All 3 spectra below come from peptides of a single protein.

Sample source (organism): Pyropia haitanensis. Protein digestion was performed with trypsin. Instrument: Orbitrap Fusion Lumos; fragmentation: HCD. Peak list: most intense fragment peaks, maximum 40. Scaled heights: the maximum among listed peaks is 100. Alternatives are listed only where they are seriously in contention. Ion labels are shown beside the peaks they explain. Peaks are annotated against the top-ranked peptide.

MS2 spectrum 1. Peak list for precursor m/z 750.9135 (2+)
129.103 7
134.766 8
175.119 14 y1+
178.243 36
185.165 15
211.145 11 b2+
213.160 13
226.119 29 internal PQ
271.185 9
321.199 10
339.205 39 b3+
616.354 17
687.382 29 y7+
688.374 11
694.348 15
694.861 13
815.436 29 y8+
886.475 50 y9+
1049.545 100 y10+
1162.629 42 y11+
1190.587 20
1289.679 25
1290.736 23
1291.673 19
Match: LPQIYAQAGVSTPR
Probability: 99%

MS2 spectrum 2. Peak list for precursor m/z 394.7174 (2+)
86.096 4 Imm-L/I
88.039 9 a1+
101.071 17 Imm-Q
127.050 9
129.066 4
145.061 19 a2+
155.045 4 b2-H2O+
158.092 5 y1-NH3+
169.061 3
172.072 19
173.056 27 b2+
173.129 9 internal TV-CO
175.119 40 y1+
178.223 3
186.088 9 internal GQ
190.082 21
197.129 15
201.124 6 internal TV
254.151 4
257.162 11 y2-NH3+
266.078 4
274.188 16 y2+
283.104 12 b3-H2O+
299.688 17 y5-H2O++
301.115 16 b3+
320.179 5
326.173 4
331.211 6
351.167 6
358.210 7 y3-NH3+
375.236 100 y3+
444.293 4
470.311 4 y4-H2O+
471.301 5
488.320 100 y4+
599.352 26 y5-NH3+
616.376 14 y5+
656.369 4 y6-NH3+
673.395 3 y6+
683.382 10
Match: DGQITVR
Probability: 99%

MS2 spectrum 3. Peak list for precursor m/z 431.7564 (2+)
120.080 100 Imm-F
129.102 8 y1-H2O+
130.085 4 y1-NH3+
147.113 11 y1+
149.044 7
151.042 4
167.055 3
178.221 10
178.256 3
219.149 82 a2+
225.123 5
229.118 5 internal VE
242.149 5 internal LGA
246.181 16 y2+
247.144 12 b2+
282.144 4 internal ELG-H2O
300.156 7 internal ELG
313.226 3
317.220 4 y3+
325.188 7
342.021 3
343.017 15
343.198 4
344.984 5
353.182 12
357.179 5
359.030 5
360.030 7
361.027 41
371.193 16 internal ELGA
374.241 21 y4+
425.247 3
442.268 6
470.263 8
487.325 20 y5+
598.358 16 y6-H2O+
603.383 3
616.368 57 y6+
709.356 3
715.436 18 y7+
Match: FVELGAVK
Probability: 99%

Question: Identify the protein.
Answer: Phycobiliprotein ApcE (apcE, M9PS01).

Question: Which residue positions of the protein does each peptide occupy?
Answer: LPQIYAQAGVSTPR (250-263), DGQITVR (562-568), FVELGAVK (682-689).

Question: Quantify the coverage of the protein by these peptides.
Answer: They cover 3% of the protein, 29 of its 886 residues.